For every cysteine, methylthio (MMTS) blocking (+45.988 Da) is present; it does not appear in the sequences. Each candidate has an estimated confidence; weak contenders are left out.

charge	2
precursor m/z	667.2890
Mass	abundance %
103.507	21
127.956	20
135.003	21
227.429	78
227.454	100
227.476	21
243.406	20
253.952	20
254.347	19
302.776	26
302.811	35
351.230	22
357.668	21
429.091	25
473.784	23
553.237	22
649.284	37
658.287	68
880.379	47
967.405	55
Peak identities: prec-H2O++ 658.287 | y9 880.379 | y10 967.405
Top candidate: ATGHSGGGCISQGR [low]

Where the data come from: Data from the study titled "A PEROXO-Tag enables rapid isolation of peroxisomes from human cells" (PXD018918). Taxon: Homo sapiens. Recorded for this sample: strain: HEK293T; material: whole-cell lysate; extract: none (whole-cell digest); pool: Control-PEROXO and HA-PEROXO cells combined, high pH fractionated. Proteins were digested with trypsin. The peptides were measured on Q Exactive HF-X.